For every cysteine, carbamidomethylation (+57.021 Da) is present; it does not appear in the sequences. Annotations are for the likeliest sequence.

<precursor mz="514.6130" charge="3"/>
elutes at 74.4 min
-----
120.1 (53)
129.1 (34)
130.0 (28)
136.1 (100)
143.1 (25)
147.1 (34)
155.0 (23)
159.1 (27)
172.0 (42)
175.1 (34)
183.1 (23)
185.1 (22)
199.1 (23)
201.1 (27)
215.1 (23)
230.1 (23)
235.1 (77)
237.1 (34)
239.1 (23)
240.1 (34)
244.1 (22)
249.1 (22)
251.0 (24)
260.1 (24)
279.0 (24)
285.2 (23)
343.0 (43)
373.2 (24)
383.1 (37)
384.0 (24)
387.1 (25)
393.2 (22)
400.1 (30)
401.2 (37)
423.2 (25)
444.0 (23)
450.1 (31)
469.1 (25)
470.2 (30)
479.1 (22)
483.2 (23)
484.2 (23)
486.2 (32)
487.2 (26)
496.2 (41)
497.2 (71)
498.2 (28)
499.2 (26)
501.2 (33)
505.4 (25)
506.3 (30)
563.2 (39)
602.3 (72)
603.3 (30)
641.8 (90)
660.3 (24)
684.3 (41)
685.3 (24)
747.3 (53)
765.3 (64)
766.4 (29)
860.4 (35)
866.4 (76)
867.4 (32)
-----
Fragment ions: 147.1 y1, 260.1 y2, 373.2 y3, 501.2 y4, 602.3 y5, 765.3 y6, 866.4 y7, 172.0 b2, 285.2 b3, 400.1 b4, 563.2 b5, 641.8 b11^2, 129.1 y1-18, 155.0 b2-17, 383.1 y6^2 or b4-17, 136.1 imm(Y), 603.3 y5 isotope, 766.4 y6 isotope, 867.4 y7 isotope
Suggested sequence: GNIDYITYTQILK
Est. probability: 99%
PTMs: none; Monoisotopic mass: 1540.8137 Da; Precursor error: +2.2 ppm; Share of listed intensity explained: 38%; Species: Exaiptasia diaphana; Residues the ladder does not order: G1-N2

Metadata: Species sampled: Exaiptasia diaphana. enzyme=trypsin. The peptide ions were fragmented by HCD; the mass spectrometer was Orbitrap Fusion Lumos. MS2 resolution: low (0.5 m/z tolerance).